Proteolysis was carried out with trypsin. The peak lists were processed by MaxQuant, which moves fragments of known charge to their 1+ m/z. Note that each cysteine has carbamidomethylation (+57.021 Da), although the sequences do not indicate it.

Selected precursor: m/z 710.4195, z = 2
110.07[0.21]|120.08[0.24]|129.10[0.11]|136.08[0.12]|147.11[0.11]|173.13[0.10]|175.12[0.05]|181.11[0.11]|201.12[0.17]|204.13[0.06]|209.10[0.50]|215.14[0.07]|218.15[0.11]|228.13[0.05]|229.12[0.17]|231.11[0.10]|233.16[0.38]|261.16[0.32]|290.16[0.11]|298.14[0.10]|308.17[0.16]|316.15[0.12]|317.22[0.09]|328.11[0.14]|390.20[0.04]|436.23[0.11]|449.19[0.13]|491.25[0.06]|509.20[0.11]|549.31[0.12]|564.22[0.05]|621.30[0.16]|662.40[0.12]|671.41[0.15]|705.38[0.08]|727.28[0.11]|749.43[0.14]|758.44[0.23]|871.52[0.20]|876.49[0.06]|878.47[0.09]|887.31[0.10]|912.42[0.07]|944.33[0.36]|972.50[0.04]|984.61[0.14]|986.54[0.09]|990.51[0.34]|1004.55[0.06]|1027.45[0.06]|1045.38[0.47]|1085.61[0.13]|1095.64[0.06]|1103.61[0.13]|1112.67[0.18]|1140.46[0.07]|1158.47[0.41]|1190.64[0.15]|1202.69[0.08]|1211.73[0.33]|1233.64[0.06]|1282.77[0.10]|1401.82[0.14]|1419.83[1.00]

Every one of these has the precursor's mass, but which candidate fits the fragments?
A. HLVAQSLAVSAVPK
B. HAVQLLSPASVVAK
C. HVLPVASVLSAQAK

The answer is HAVQLLSPASVVAK, option B. Matched b and y ions: 6 for A, 19 for B and 4 for C.

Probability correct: 0.99
Assigned peaks: y1 (147.11); y2 (218.15); y3 (317.22); y7 (671.41); y8 (758.44); y9 (871.52); y10 (984.61); y11 (1112.67); y12 (1211.73); y13 (1282.77); b2 (209.10); b3 (308.17); b4 (436.23); b5 (549.31); b6 (662.40); b7 (749.43); b10 (1004.55); b11 (1103.61); b12 (1202.69); y1-18 (129.10); y2-17 (201.12); y11-17 (1095.64); b3-18 (290.16); b10-18 (986.54); b11-18 (1085.61); a2 (181.11); precursor (1419.83); imm(H) (110.07)